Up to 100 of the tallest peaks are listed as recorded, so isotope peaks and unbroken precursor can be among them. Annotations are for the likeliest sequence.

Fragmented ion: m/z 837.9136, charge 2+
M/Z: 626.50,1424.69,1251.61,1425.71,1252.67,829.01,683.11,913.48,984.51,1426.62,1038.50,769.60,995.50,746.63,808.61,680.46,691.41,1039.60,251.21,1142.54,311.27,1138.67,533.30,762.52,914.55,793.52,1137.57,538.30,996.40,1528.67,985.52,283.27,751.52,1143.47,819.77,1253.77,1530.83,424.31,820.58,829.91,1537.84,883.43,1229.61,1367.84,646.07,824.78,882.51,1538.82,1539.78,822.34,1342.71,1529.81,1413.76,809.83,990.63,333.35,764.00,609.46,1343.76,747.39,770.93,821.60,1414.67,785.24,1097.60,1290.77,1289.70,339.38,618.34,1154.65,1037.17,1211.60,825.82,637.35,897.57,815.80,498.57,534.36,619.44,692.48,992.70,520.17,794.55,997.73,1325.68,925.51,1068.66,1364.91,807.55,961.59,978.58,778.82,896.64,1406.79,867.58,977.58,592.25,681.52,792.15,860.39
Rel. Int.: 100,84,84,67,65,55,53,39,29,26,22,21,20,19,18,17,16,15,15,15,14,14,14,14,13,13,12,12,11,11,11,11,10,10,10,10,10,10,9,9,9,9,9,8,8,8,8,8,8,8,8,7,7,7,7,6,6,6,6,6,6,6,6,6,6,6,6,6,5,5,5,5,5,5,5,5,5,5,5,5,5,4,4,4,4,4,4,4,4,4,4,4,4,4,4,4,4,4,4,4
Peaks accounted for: 333.35 (y3) | 533.30 (y5) | 680.46 (y6) | 793.52 (y7) | 1038.50 (y9) | 1137.57 (y10) | 1252.67 (y11) | 1424.69 (y13) | 1537.84 (y14) | 769.60 (y14^2) | 251.21 (b2) | 538.30 (b5) | 637.35 (b6) | 882.51 (b8) | 995.50 (b9) | 1142.54 (b10) | 1229.61 (b11) | 1342.71 (b12) | 1413.76 (b13) | 1528.67 (b14) | 520.17 (b5-H2O) | 977.58 (b9-H2O) | 1211.60 (b11-H2O) | 1325.68 (b12-NH3) | 609.46 (a6) | 829.01 (prec-H2O^2) | 534.36 (y5 isotope) | 681.52 (y6 isotope) | 794.55 (y7 isotope) | 996.40 (b9 isotope) | 1039.60 (y9 isotope) | 1143.47 (b10 isotope) | 1253.77 (y11 isotope) | 1343.76 (b12 isotope) | 1414.67 (b13 isotope) | 1425.71 (y13 isotope) | 1529.81 (b14 isotope) | 1538.82 (y14 isotope)
Sequence: HLGDDVNMLFSLADK, 0.99
Modifications: none; Elemental formula: C73H115N19O24S; Theoretical neutral mass: 1673.8083 Da; Precursor error: +2.6 ppm; Neutral mass: 1673.813 Da; Order not shown by the fragments: G3-D4, N7-M8

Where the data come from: The study's record names Bathymodiolus thermophilus and Bathymodiolus azoricus. The sample: material: gill tissue. The proteins underwent trypsin digestion. Fragments were measured at unit resolution, so match them within 0.5 m/z.